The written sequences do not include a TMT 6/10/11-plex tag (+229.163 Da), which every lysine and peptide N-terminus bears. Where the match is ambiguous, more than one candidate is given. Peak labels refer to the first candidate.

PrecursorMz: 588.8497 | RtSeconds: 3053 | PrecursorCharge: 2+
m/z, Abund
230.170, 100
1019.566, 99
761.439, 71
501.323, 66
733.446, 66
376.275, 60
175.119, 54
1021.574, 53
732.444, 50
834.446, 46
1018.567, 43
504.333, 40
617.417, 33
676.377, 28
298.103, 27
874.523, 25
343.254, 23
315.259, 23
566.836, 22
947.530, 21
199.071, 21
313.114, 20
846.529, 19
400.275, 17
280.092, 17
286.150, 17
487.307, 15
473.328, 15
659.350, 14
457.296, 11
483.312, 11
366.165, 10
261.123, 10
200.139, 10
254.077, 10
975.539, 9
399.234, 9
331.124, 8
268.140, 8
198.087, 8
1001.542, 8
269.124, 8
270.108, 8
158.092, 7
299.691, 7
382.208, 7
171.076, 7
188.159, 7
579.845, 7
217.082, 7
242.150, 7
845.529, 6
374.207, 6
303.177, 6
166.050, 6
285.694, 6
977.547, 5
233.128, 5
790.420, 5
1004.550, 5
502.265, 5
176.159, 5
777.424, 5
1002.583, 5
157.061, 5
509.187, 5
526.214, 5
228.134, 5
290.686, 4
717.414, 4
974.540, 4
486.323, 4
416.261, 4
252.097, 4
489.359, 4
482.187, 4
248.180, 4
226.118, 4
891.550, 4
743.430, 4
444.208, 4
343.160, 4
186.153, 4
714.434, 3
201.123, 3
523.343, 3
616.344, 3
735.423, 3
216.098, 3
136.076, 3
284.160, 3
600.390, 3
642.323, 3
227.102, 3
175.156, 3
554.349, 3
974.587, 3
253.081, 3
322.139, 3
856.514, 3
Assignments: {"y1 +R": 175.12, "y2 +Q": 303.18, "y3 +L": 416.26, "y5 +PY": 676.38, "y6 +T": 777.42, "y7 +G": 834.45, "b1 +L": 343.25, "b2 +G": 400.28, "b3 +T": 501.32, "b5 +PY": 761.44, "b6 +L": 874.52, "b7 +Q": 1002.58, "y1-17": 158.09, "y2-17": 286.15, "y3-17": 399.23, "y5-17": 659.35, "b3-18": 483.31, "b5-18": 743.43, "b6-18": 856.51, "a1": 315.26, "a3": 473.33, "a5": 733.45, "a6": 846.53, "a7": 974.59, "precursor-18^2+": 579.85, "PYL internal": 374.21, "PYLQ internal": 502.27, "imm Y": 136.08, "tag ion": 230.17}
Leading candidate: LGTPYLQR
P(correct): 0.99
Modifications: only the fixed ones
Calculated monoisotopic mass: 1175.6865 Da
Precursor mass error: -1.4 ppm
Bonds covered: 6 of 7
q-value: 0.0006
Measured neutral mass: 1175.685 Da

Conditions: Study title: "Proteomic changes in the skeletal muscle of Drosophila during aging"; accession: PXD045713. Taxon: Drosophila melanogaster. Sample conditions: run type: fraction series; strain: w1118; material: thorax (skeletal muscle), male; mixed conditions: age 1 week and 8 weeks; fraction: 4. Digested with trypsin. Recorded with HCD fragmentation (instrument: Orbitrap Fusion).